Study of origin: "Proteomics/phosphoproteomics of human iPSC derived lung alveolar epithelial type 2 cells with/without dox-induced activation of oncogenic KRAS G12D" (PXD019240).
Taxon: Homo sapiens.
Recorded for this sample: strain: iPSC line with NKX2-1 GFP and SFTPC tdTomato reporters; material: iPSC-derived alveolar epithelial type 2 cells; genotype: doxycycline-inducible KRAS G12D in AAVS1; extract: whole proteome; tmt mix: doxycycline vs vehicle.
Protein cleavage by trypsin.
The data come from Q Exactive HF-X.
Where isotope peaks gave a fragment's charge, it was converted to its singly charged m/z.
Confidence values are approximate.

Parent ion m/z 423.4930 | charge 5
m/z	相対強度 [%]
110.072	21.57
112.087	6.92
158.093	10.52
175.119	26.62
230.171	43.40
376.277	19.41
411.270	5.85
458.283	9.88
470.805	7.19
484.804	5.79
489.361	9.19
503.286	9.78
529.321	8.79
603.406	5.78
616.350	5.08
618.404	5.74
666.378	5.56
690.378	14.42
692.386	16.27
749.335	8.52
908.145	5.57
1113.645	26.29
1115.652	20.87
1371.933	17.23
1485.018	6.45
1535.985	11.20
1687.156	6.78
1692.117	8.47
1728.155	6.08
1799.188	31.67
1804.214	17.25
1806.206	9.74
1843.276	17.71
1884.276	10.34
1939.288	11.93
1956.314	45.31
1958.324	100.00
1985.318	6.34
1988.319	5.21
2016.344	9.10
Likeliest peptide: [TMT6plex]-SK[TMT6plex]K[TMT6plex]IVQLK[TMT6plex]PR
Assignment confidence: 0.90
Mods: a TMT 6/10/11-plex tag on the N-terminus, a TMT 6/10/11-plex tag on K2, a TMT 6/10/11-plex tag on K3 and a TMT 6/10/11-plex tag on K8 | Molecular formula: C86[13C]16H181N21[15N]4O21 | Precursor mass error: +0.2 ppm | Intensity explained: 20% | From protein: Desmoplakin (DSP, P15924) | Order not fixed by the main ion series: S1-Q6, K8-P9
Matched peaks: 112.087 [imm(R-NH3)] | 158.093 [y1-NH3+] | 175.119 [y1+] | 230.171 [whole tag] | 1371.933 [b6+] | 1485.018 [b7+] | 1939.288 [b9+]